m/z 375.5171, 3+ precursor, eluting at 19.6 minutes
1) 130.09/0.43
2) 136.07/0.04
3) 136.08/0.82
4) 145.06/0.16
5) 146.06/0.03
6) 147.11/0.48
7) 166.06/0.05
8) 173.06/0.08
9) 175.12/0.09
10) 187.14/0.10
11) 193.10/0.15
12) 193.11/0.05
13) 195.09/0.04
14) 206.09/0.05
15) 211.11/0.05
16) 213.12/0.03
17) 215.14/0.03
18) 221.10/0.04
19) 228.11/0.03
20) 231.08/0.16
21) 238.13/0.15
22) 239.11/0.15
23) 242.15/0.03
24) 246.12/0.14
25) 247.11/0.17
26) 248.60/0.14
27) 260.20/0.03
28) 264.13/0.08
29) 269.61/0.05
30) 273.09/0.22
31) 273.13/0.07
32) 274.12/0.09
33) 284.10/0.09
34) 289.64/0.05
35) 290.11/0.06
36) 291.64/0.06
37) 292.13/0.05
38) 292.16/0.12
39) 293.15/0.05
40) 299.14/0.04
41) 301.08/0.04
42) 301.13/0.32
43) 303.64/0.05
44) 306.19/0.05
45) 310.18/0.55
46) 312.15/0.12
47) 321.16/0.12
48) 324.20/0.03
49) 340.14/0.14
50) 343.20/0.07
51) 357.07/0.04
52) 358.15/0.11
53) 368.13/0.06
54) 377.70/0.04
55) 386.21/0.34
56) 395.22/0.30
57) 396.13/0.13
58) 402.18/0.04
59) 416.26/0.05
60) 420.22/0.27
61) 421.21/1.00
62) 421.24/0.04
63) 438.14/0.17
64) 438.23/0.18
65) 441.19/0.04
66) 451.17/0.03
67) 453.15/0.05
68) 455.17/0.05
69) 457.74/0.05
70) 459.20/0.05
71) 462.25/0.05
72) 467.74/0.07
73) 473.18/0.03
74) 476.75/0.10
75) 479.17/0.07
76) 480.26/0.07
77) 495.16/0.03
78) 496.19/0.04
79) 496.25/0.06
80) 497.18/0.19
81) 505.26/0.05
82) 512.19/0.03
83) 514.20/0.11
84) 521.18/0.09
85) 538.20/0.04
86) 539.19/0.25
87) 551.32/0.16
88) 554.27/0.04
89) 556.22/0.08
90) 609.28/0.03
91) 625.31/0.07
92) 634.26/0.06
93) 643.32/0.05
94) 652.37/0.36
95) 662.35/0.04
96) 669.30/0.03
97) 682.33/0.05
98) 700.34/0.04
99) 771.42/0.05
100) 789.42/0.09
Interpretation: DGYHTLQYK [0.99]
Mods: none | Error: -0.3 ppm | Cleavages seen: 8 of 8 | From protein: Disks large-associated protein 1 (Dlgap1, Q9D415) | Precursor neutral mass: 1123.529 Da | Stretches of unproven order: none
What each peak is:
130.09 y1-NH3
136.08 imm(Y)
145.06 a2
147.11 y1
173.06 b2
187.14 int(TL-CO)
211.11 y3-NH3++
215.14 int(TL)
221.10 int(HT-H2O)
239.11 int(HT)
242.15 int(LQ)
264.13 int(QY-CO)
273.13 int(YH-CO)
292.13 int(QY)
292.16 y2-H2O
293.15 y2-NH3
301.13 int(YH)
310.18 y2
343.20 int(TLQ)
358.15 int(GYH)
386.21 y6-H2O++
395.22 y6++
402.18 int(YHT)
420.22 y3-H2O
421.21 y3-NH3
438.23 y3
455.17 b4-H2O
459.20 int(GYHT)
467.74 y7-H2O++
473.18 b4
476.75 y7++
480.26 int(HTLQ)
496.25 y8-H2O++
505.26 y8++
551.32 y4
556.22 b5-H2O
652.37 y5
669.30 b6-H2O
771.42 y6-H2O
789.42 y6

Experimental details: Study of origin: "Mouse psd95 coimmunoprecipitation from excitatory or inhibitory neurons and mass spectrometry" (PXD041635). Organism of origin: Mus musculus. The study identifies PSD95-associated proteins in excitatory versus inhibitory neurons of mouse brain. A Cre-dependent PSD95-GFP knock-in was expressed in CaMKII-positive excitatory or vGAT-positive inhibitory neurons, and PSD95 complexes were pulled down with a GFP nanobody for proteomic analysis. Sample details: genotype: PSD95-GFP knock-in, Cre in CaMKII excitatory neurons; neuron type: excitatory; extract: GFP nanobody pull-down of PSD95 complexes. Peptides were produced with trypsin as the protease. Run on LTQ, fragmented with HCD.